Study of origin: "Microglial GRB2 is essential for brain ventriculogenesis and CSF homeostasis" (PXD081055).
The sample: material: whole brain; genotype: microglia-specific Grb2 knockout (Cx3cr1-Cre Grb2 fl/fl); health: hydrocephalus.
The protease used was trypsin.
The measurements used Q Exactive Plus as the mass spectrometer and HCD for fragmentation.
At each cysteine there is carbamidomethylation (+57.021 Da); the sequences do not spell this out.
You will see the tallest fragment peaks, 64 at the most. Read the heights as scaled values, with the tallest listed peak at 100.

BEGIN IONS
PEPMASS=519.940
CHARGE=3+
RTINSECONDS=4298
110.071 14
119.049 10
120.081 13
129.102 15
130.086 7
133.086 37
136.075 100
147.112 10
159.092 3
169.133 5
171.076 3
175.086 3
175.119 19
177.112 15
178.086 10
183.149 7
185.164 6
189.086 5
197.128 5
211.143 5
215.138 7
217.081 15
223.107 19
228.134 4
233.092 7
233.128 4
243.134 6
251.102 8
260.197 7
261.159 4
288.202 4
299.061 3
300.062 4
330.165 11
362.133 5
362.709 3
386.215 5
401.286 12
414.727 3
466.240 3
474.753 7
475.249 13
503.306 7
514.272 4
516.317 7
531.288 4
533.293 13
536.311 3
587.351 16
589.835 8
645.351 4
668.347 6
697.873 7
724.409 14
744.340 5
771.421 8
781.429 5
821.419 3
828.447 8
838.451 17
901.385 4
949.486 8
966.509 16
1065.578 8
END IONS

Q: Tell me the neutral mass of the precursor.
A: The calculation (m/z − 1.00728) × 3 returns 1556.798 Da.

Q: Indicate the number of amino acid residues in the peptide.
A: Peptide length = 13 residues.

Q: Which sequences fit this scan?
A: YSELVQNHADLLR
Probability correct: 99%

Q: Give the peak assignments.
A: H immonium at 110.071, Y immonium at 136.075, y1 at 175.119, int SE-CO at 189.086, int EL-CO at 215.138, int SE at 217.081, a2 at 223.107, int VQ at 228.134, b2-H2O at 233.092, int EL at 243.134, b2 at 251.102, y2 at 288.202, int SEL at 330.165, b3-H2O at 362.133, y6^2 at 362.709, y3 at 401.286, y8-H2O^2 at 474.753, y8-NH3^2 at 475.249, y4 at 516.317, y9^2 at 533.293, y5 at 587.351, y10^2 at 589.835, y11-H2O^2 at 645.351, y12^2 at 697.873, y6 at 724.409, y7-NH3 at 821.419, y7 at 838.451, y8-NH3 at 949.486, y8 at 966.509, y9 at 1065.578

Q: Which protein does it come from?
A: Huntingtin-interacting protein 1 (Hip1, Q8VD75), residues 475 to 487.

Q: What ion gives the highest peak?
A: m/z 136.075: Y immonium, the immonium ion of tyrosine.

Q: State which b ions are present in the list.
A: b2.